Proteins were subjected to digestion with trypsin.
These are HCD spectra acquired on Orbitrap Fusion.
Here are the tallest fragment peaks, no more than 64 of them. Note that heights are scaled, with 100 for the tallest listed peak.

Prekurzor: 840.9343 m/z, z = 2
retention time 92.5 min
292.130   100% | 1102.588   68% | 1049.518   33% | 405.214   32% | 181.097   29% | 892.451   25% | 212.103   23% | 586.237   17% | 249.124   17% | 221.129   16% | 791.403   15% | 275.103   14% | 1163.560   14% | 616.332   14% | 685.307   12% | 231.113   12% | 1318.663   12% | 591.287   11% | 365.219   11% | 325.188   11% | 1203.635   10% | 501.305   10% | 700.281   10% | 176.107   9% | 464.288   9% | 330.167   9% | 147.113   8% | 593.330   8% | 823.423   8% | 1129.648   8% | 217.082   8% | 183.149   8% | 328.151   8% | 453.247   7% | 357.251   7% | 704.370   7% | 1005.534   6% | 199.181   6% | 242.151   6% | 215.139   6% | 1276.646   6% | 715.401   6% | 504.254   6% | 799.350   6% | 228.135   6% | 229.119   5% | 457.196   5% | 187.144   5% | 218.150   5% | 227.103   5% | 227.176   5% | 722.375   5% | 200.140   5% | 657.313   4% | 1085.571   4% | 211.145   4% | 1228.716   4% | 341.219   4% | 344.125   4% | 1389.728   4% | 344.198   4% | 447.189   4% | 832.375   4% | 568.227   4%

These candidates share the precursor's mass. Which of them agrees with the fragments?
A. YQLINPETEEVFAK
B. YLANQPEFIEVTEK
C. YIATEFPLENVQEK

Answer: A (YQLINPETEEVFAK). b and y ions matched to peaks: 13 for A, 1 for B and 1 for C.

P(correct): 0.90
Identified fragments:
147.113,y1
218.150,y2
365.219,y3
464.288,y4
593.330,y5
722.375,y6
823.423,y7
1049.518,y9
1163.560,y10
1276.646,y11
1389.728,y12
292.130,b2
405.214,b3
200.140,y2-18
704.370,y6-18
275.103,b2-17
325.188,int(INP)
328.151,int(PET)
341.219,int(LIN)
457.196,int(PETE)
586.237,int(PETEE)
685.307,int(PETEEV)
Probable co-eluting peptide: FTIDTPITSLSGGQSR, charge 2, m/z 840.43; its peaks: b2 249.124, y5 504.254, y6 591.287, y8 791.403, y9 892.451, y10 1005.534, y11 1102.588, y12 1203.635, y13 1318.663